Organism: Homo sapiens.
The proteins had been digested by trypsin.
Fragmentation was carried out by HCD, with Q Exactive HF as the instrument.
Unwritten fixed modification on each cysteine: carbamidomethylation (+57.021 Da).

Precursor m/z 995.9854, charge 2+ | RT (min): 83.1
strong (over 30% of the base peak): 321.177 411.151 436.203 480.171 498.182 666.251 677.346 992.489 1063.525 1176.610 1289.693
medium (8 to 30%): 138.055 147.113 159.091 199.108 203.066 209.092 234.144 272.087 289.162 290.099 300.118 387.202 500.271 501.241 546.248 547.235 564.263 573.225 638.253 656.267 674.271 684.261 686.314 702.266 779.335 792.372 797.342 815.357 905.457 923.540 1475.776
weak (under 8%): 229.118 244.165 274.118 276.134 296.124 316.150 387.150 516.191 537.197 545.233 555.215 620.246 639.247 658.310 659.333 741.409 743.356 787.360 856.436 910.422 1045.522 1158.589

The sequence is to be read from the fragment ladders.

The precursor is at m/z 995.9854, its charge is 2+, and its neutral mass is 1989.956 Da.

Series: y; read from: C-terminus; start: water plus a proton (19.018):
y1 147.113: +128.095 = K
y2 234.144: +87.031 = S
y3 321.177: +87.033 = S
y4 436.203: +115.026 = perhaps D
y5 564.263: +128.060 = Q
y6 677.346: +113.083 = L/I
y7 792.372: +115.026 = D
y8 905.457: +113.085 = L/I
y9 992.489: +87.032 = S
y10 1063.525: +71.036 = A
y11 1176.610: +113.085 = L/I
y12 1289.693: +113.083 = L/I
y13 1475.776: +186.083 = W
From the last y ion up to MH+: 515.19 = residues not identified by this step

b ions, from the N-terminus, starting at a proton (1.007):
b(n) 516.191: +515.184 = residues not identified by this step
b(n) 702.266: +186.075 = W
b(n) 815.357: +113.091 = L/I

From these steps alone: [515.184 Da]WLLASLDLQ[115.026 Da]SSK. L is written for L/I.

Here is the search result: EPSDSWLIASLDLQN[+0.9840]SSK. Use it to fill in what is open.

- EPSDS: calculated 515.186, observed 515.184
- N[+0.9840]: calculated 115.027, observed 115.026
The peptide's calculated mass is 1989.953 Da.

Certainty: confident, 99%
Peak assignments:
  147.11 y1
  159.09 imm. W
  199.11 a2
  203.07 SD internal
  209.09 b2-18
  229.12 LD internal
  234.14 y2
  272.09 SDS-18 internal
  274.12 SW internal
  290.10 SDS internal
  296.12 b3-18
  300.12 PSD internal
  316.15 SLD internal
  321.18 y3
  387.15 PSDS internal
  387.20 SWL internal
  411.15 b4-18
  436.20 y4
  498.18 b5-18
  516.19 b5
  546.25 y5-18
  547.24 y5-17
  564.26 y5
  573.23 PSDSW internal
  659.33 y6-18
  677.35 y6
  684.26 b6-18
  686.31 PSDSWL internal
  702.27 b6
  787.36 a7
  792.37 y7
  797.34 b7-18
  815.36 b7
  905.46 y8
  910.42 b8-18
  992.49 y9
  1045.52 y10-18
  1063.53 y10
  1158.59 y11-18
  1176.61 y11
  1289.69 y12
  1475.78 y13